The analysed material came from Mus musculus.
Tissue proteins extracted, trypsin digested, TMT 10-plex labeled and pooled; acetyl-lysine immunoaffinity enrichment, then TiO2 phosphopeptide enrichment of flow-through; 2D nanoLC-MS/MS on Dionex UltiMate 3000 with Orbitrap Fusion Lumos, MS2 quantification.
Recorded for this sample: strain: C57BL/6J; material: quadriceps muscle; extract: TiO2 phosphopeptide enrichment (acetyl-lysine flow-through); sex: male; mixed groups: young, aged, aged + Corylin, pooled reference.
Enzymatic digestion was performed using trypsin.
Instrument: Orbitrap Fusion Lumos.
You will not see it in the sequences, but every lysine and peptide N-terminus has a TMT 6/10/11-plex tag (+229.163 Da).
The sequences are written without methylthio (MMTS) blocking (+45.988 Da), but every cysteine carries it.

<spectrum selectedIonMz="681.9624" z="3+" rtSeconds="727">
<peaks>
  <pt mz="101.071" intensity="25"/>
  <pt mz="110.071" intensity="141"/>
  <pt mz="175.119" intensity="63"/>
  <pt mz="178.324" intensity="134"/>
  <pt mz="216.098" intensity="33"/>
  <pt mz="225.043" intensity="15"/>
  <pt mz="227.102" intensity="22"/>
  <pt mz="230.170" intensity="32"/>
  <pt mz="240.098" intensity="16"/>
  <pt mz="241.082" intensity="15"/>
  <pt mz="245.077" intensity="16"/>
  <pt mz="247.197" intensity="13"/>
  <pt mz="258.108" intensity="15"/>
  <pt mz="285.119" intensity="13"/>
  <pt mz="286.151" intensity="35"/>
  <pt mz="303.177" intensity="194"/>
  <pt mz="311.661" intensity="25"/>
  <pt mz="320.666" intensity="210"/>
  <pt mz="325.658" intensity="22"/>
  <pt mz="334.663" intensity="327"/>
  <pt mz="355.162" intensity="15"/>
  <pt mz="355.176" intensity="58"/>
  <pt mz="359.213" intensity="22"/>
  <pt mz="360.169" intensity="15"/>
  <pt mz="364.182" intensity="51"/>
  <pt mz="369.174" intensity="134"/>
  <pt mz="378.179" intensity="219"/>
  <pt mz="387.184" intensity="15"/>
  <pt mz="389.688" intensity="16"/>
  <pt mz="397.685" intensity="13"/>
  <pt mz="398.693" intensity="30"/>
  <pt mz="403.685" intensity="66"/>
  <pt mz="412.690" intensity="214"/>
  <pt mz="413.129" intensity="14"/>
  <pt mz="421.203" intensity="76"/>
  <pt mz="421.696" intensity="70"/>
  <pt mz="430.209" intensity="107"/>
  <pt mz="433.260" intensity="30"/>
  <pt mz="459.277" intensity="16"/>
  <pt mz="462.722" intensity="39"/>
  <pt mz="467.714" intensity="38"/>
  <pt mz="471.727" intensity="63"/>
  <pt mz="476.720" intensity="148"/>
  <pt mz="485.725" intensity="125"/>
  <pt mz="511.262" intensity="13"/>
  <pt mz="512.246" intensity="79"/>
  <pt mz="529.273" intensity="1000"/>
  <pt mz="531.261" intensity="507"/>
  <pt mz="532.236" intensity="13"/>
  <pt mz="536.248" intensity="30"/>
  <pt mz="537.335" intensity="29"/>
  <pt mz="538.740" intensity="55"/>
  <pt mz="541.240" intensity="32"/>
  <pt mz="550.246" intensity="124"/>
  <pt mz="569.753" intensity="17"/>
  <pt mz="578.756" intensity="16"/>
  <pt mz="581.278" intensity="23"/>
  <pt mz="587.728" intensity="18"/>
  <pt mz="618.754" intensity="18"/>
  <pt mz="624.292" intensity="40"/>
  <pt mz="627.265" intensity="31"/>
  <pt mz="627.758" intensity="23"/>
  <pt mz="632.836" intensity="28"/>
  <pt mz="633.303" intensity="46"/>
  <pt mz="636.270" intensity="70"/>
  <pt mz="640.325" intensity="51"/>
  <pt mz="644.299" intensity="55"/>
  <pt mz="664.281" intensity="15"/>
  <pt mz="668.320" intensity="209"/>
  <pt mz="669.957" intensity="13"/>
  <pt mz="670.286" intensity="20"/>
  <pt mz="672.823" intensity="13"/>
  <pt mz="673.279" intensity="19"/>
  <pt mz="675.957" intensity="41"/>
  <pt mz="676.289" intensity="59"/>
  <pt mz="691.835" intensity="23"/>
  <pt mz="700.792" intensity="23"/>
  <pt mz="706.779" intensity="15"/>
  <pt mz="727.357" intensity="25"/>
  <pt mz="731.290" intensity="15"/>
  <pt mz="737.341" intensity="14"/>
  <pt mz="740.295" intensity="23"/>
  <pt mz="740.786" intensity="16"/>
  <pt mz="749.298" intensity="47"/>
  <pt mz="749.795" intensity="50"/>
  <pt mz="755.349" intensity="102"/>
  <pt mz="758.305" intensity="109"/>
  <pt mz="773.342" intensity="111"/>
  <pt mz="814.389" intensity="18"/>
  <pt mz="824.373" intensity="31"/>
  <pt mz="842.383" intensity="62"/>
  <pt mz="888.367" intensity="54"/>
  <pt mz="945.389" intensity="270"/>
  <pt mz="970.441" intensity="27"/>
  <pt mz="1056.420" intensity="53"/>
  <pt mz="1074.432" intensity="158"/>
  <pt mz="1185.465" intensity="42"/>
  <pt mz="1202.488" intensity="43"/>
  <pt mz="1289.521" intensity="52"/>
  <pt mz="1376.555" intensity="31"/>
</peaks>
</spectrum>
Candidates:
#1 EGDHSSQEGDEDPEQR | secure
Molecular formula: C77[13C]4H123N24[15N]O37
Error: +1.8 ppm
Matched intensity: 78%
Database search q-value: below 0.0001
From protein: Histidine-rich calcium-binding protein (Hrc, Q9WVE4)
Protein positions: 523-538
Residues the ladder does not order: G2-D3, P13-E14
Explained peaks:
175.119: y1
303.177: y2
529.273: y4
644.299: y5
773.342: y6
888.367: y7
945.389: y8
1074.432: y9
1202.488: y10
1289.521: y11
1376.555: y12
359.213: b1
531.261: b3
668.320: b4
334.663: b4++
755.349: b5
378.179: b5++
842.383: b6
421.696: b6++
970.441: b7
485.725: b7++
550.246: b8++
578.756: b9++
636.270: b10++
700.792: b11++
758.305: b12++
286.151: y2-NH3
511.262: y4-H2O
512.246: y4-NH3
1056.420: y9-H2O
1185.465: y10-NH3
325.658: b4-H2O++
737.341: b5-H2O
369.174: b5-H2O++
824.373: b6-H2O
412.690: b6-H2O++
476.720: b7-H2O++
541.240: b8-H2O++
569.753: b9-H2O++
627.758: b10-NH3++
749.298: b12-H2O++
749.795: b12-NH3++
640.325: a4
727.357: a5
814.389: a6
675.957: precursor-H2O+++
676.289: precursor-NH3+++
216.098: int(SQ)
227.102: int(PE)
240.098: int(QE-H2O)
245.077: int(DE)
258.108: int(QE)
355.162: int(PEQ)
101.071: immonium Q
110.071: immonium H
230.170: tag ion